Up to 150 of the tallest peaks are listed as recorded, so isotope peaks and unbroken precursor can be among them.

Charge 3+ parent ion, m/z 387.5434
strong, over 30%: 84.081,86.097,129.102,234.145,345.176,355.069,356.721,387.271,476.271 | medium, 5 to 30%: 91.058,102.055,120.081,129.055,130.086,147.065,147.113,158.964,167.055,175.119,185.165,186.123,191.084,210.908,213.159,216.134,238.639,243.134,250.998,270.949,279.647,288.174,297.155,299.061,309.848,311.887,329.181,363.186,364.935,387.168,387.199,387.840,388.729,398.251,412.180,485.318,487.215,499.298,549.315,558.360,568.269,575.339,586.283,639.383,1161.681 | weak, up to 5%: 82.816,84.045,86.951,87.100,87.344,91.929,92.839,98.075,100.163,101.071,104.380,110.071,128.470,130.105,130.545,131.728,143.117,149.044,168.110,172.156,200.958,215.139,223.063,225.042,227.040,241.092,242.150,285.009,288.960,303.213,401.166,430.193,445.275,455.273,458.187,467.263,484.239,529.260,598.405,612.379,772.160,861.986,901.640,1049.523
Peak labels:
147.113,y1
234.145,y2
363.186,y3
476.271,y4
238.639,y4++
575.339,y5
288.174,y5++
186.123,b2
430.193,b4
487.215,b5
586.283,b6
129.102,y1-H2O
130.086,y1-NH3
216.134,y2-H2O
345.176,y3-H2O
168.110,b2-H2O
297.155,b3-H2O
412.180,b4-H2O
568.269,b6-H2O
401.166,int. EN[Deamidated]GV
84.045,imm(E-H2O)
84.081,imm(K-NH3)
86.097,imm(L/I)
102.055,imm(E)
87.100,imm(L/I) isotope
130.105,y1-H2O isotope
Possible peptides:
1. GKEN[Deamidated]GVVIESK	0.99
Modified residues: deamidation on N4 | Elemental formula: C49H85N13O19 | Mass error: -0.1 ppm | Intensity explained: 42% | Protein match: Nucleotide-binding protein related to universal stress protein UspA (NVIE_019870, A0A060HL67) | Taxon: Nitrososphaera viennensis | Residues whose order the peaks leave open: G1-K2, E3-N4

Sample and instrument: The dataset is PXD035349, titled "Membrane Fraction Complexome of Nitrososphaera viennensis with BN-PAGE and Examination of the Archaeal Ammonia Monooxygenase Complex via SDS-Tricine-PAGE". The sample analysed here came from Nitrososphaera viennensis EN76. Sample details: strain: EN76; material: membrane fraction; medium: freshwater medium with ammonium chloride and pyruvate; setting: continuous bioreactor culture; extract: n-dodecyl-beta-D-maltoside solubilised membrane proteins, gel bands. Peptides were generated by digestion with trypsin. The instrument used was Q Exactive HF. Note that fragments of known charge are reported as if singly charged.